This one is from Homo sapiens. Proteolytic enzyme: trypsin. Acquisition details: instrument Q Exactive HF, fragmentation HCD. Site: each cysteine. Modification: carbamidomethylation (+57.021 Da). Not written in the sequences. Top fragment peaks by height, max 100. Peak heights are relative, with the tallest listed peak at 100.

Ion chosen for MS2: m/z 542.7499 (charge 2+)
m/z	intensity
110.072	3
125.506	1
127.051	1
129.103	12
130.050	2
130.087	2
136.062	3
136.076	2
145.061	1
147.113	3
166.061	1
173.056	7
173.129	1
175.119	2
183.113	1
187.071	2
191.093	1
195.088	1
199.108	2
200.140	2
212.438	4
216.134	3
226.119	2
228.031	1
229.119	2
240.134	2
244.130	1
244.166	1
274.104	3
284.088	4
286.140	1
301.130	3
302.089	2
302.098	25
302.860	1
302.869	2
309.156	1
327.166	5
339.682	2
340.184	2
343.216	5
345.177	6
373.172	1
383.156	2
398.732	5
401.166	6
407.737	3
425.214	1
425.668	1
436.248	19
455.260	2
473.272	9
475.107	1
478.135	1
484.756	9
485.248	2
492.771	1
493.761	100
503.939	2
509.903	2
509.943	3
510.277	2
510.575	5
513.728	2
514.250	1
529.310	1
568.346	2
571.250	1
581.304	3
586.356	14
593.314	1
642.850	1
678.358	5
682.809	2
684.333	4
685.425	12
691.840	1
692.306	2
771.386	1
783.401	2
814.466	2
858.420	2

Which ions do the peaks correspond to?
ion	m/z
y1-H2O+	129.103
y1-NH3+	130.087
a2+	145.061
y1+	147.113
b2+	173.056
int GE	187.071
y2-H3PO4+	216.134
int EV	229.119
a3+	274.104
b3-H2O+	284.088
int GEV	286.140
b3+	302.098
y6-H3PO4++	343.216
y3-H3PO4+	345.177
a4+	373.172
b4-H2O+	383.156
b4+	401.166
y7-H3PO4++	407.737
y8-H3PO4++	436.248
y4-H3PO4+	473.272
p-H3PO4++	493.761
b5+	514.250
y4+	571.250
y5-H3PO4+	586.356
y5+	684.333
y6-H3PO4+	685.425
b7+	771.386
y6+	783.401
y7-H3PO4+	814.466

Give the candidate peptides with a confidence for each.
DGEVIKES[Phospho]K
Conf.: 0.99

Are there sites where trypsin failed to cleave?
The number of missed sites is 1: after K6.

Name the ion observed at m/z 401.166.
You are looking at b4+ at m/z 401.166, which corresponds to the first 4 residues (DGEV), charge 1+.

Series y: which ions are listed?
y1, y4, y5 and y6.